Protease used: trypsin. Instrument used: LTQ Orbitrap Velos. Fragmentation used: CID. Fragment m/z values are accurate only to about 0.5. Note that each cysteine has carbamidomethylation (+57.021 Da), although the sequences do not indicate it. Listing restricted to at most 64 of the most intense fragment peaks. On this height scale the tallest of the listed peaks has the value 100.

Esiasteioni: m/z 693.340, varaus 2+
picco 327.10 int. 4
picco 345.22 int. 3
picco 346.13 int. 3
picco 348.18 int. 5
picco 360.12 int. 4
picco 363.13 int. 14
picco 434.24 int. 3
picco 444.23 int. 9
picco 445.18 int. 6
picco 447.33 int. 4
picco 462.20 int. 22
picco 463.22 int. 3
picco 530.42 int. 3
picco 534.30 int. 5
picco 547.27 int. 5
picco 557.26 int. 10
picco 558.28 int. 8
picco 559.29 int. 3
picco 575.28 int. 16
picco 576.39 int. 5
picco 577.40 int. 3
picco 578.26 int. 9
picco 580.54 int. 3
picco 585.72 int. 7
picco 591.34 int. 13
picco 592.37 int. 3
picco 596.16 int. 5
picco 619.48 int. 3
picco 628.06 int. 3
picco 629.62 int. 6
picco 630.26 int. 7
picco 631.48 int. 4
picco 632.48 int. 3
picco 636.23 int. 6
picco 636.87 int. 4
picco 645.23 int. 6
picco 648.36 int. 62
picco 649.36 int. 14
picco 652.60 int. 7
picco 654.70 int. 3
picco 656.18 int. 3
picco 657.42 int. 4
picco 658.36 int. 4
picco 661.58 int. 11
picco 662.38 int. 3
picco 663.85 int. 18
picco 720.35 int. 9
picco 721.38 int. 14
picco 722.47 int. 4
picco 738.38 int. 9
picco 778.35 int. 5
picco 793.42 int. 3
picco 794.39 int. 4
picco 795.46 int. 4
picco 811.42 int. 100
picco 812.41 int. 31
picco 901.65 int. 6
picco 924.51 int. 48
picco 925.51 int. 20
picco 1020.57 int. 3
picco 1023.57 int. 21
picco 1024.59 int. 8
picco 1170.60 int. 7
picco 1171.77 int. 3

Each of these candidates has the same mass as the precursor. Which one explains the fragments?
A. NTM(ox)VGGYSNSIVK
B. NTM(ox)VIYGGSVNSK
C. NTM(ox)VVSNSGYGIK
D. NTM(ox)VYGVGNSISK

Best fit: B
Matched b and y fragment ions: 10 for A, 16 for B, 10 for C and 9 for D.

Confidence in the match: almost certain, 99%
Assigned peaks:
ion	m/z
b3-H2O	345.22
b3-NH3	346.13
y3	348.18
b3	363.13
a4	434.24
b4-H2O	444.23
y4	447.33
b4	462.20
b4 isotope	463.22
y5	534.30
a5	547.27
b5-H2O	557.26
b5	575.28
b5 isotope	576.39
y6	591.34
y6 isotope	592.37
y7-H2O	630.26
y7	648.36
y7 isotope	649.36
b6-H2O	720.35
b6-NH3	721.38
b6-NH3 isotope	722.47
b6	738.38
b7-NH3	778.35
y8-H2O	793.42
y8-NH3	794.39
y8	811.42
y8 isotope	812.41
y9	924.51
y9 isotope	925.51
b10-H2O	1020.57
y10	1023.57
y10 isotope	1024.59
y11	1170.60
y11 isotope	1171.77